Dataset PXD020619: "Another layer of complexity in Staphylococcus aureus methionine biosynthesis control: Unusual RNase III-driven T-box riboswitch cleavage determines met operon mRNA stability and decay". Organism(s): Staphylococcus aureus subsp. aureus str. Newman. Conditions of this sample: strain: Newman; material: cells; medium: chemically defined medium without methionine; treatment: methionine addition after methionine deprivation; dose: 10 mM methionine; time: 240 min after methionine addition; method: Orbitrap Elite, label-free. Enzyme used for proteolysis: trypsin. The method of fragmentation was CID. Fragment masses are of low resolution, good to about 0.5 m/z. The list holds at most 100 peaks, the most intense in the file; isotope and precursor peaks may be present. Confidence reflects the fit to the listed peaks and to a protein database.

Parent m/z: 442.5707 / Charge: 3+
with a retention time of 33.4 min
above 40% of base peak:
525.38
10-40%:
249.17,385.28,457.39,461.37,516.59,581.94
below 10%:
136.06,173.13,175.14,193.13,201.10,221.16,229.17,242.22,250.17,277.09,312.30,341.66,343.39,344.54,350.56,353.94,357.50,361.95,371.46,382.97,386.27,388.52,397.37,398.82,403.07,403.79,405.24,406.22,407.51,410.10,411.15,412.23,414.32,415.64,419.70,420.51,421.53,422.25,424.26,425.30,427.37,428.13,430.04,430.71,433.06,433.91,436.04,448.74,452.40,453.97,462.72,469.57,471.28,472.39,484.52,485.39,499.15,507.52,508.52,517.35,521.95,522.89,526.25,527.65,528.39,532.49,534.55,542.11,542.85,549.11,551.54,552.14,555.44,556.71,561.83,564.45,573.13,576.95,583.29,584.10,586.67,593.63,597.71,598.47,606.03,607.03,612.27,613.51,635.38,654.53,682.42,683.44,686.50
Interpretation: YLQDH[+57.0215]QVPIR, probability 85%
Mods: carbamidomethylation on H5
Chemical formula: C59H92N18O17
Mass error: +1.1 ppm
Matched intensity: 60%
Cleavages seen: 6 of 9
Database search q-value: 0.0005
Taxon: Staphylococcus aureus
Interpreted peaks:
249.17 → a2
277.09 → b2
385.28 → y3
386.27 → y3 iso1
403.79 → y6(2+)
461.37 → y7(2+)
471.28 → b7(2+)
516.59 → y8-H2O(2+) or y8-NH3(2+)
525.38 → y8(2+)
581.94 → y9(2+)
612.27 → y5